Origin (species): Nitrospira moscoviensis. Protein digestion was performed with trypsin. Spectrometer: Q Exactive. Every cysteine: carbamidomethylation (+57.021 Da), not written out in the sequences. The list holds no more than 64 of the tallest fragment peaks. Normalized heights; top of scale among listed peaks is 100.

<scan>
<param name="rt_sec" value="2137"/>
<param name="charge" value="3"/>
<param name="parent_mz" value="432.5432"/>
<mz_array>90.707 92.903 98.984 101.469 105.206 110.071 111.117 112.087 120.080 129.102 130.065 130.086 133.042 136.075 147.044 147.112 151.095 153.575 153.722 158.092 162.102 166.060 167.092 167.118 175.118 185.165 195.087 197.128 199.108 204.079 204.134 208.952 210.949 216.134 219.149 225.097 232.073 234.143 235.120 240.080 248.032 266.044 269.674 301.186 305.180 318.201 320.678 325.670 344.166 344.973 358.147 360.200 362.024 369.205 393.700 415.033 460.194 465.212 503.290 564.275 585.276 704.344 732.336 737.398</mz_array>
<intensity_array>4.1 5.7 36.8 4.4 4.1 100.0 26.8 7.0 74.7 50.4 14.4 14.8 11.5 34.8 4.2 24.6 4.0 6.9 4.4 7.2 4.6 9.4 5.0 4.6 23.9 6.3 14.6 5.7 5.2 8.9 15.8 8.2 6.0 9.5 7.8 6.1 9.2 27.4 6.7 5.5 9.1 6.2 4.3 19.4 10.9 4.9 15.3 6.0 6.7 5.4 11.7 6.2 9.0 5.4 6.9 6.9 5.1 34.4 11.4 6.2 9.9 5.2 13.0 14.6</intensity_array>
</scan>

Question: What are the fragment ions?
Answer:
* 110.071 = H immonium
* 120.080 = F immonium
* 129.102 = y_1-H2O
* 136.075 = Y immonium
* 465.212 = y_4
* 234.143 = y_2
* 147.112 = y_1
* 130.086 = y_1-NH3
* 195.087 = internal GH
* 732.336 = b_6
* 358.147 = b_3
* 133.042 = C(cam) immonium
* 305.180 = y_3
* 585.276 = b_5
* 216.134 = y_2-H2O
* 232.073 = internal CA
* 204.079 = internal CA-CO
* 564.275 = y_5
* 704.344 = a_6
* 167.092 = internal GH-CO

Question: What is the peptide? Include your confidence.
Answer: YGHLNFVCASK
Posterior probability: 0.99

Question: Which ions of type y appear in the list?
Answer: y1, y2, y3, y4 and y5.

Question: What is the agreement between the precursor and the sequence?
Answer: The m/z calculates to 432.5449, so the error is -3.9 ppm.

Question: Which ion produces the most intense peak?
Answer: The peak at m/z 110.071 is assigned to H immonium, which represents the immonium ion of histidine.

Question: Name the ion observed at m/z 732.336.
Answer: The ion at m/z 732.336 is b_6, corresponding to the first 6 residues (YGHLNF), charge 1+.